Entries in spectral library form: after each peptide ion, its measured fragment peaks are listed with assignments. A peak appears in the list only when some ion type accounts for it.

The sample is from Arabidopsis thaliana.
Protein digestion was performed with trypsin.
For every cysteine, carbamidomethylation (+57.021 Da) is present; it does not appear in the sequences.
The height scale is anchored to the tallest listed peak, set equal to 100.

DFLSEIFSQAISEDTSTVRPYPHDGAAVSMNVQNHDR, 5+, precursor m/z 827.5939
175.118 = 19 [y1]
189.086 = 12 [int. TS]
201.123 = 11 [int. LS]
216.097 = 29 [int. SQ]
217.081 = 32 [int. SE]
233.165 = 16 [int. FL-CO]
235.107 = 100 [a2]
261.159 = 11 [int. FL]
263.102 = 84 [b2]
287.134 = 34 [int. SQA]
312.155 = 13 [int. LSE-H2O]
330.167 = 28 [int. LSE]
345.155 = 9 [int. FSQ-H2O]
363.166 = 9 [int. FSQ]
376.186 = 30 [b3]
434.203 = 20 [int. FSQA]
445.205 = 15 [b4-H2O]
463.218 = 10 [b4]
541.246 = 14 [y4]
574.251 = 24 [b5-H2O]
592.262 = 14 [b5]
669.306 = 20 [y5]
699.829 = 11 [y13++]
705.345 = 9 [b6]
768.374 = 13 [y6]
851.405 = 12 [y23+++]
874.404 = 15 [y16++]
882.418 = 22 [y7]
889.747 = 9 [y24+++]
890.086 = 17 [y24+++ iso1]
932.763 = 10 [y25+++]
933.098 = 20 [y25+++ iso1]
961.774 = 73 [y26+++]
999.468 = 42 [y27+++]
1004.454 = 9 [y18++]
1013.461 = 12 [y8]
1023.148 = 33 [y28+++]
1023.481 = 68 [y28+++ iso1]
1082.502 = 9 [y19++]
1094.845 = 16 [y30+++]
1100.489 = 53 [y9]
1143.876 = 10 [y31+++]
1199.559 = 22 [y10]
1270.595 = 13 [y11]
1276.610 = 12 [y23++]
1334.125 = 10 [y24++]
1398.648 = 30 [y13]
1442.156 = 23 [y26++]
1513.682 = 9 [y14]
How sure: 0.99